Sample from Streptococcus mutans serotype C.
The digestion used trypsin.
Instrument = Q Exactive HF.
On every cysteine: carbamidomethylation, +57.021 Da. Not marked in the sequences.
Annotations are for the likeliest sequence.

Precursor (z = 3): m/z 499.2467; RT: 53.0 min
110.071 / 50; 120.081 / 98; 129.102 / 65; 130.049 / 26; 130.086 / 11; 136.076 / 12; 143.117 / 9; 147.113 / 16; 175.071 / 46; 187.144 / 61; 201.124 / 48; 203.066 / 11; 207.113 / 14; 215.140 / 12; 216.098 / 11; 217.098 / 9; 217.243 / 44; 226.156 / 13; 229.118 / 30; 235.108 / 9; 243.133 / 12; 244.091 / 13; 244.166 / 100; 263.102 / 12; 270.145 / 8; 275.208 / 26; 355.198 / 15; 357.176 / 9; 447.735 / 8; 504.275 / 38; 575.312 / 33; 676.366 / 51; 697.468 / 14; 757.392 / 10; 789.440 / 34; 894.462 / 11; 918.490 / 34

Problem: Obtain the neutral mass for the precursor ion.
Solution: (m/z − 1.00728) × 3 = 1494.718 Da.

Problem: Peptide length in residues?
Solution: The peptide has 14 residues.

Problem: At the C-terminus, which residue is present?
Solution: Lysine [K].

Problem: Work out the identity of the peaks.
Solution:
  147.113 y1+
  275.208 y2+
  504.275 y5+
  575.312 y6+
  676.366 y7+
  789.440 y8+
  918.490 y9+
  203.066 b2+
  129.102 y1-H2O+
  130.086 y1-NH3+
  175.071 a2+
  120.081 immonium F

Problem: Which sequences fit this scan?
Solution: DSFDIELTAGGDKK
How sure: 99%

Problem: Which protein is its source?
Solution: Large ribosomal subunit protein bL12 (rplL, Q8DUG9), residues 54 to 67.

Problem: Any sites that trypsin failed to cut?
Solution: The peptide has 1, after K13.